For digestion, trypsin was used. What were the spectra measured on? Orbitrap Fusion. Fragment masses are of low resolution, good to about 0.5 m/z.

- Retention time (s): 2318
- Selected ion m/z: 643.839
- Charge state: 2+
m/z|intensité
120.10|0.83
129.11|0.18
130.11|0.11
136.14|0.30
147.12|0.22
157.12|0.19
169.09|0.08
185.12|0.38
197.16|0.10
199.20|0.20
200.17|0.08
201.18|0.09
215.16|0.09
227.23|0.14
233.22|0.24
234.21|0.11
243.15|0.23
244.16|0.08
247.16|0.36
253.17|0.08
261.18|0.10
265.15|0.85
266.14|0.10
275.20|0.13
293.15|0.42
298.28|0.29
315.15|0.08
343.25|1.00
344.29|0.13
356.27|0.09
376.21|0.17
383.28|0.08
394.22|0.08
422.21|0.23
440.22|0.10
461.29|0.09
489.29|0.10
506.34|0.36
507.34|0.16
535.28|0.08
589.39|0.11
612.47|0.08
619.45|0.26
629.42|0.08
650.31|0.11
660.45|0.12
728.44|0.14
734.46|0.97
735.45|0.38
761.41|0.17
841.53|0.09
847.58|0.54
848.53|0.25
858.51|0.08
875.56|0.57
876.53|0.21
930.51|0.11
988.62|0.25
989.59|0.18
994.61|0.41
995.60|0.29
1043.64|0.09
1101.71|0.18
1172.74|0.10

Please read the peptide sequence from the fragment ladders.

At charge 2+, a precursor m/z of 643.839 gives a neutral mass of 1285.663 Da.

y ions read from the C-terminal end; the starting point is water plus a proton (19.018):
y1 147.12: +128.10 = K/Q
y3 343.25: +196.13 = tentatively P + V, order unknown
y4 506.34: +163.09 = Y
y5 619.45: +113.11 = L/I
y6 734.46: +115.01 = D
y7 847.58: +113.12 = L/I
y8 994.61: +147.03 = F
Gap between the last y ion and the whole peptide (MH+): 292.06 = tentatively E + Y, order unknown

b-ion ladder, read starting at the N-terminus, from a single proton (1.007):
b2 293.15: +292.14 = tentatively E + Y, order unknown
b3 440.22: +147.07 = F

Putting the steps together: [292.14 Da]FLDLY[196.13 Da](K/Q). This is not a full sequence. L is written for L/I.

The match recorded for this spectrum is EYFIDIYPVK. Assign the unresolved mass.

The gap of 292.14 is EY, calculated 292.106.
The gap of 196.13 is PV, calculated 196.121.
The peptide's calculated mass is 1285.659 Da.

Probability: 99%
Peak labels: 147.12 y(1) | 343.25 y(3) | 506.34 y(4) | 619.45 y(5) | 734.46 y(6) | 847.58 y(7) | 994.61 y(8) | 293.15 b(2) | 440.22 b(3) | 129.11 y(1)-H2O | 489.29 y(4)-NH3 | 275.20 b(2)-H2O | 422.21 b(3)-H2O | 535.28 b(4)-H2O | 650.31 b(5)-H2O | 265.15 a(2) | 120.10 imm(F) | 136.14 imm(Y) | 507.34 y(4) iso1 | 735.45 y(6) iso1 | 848.53 y(7) iso1 | 995.60 y(8) iso1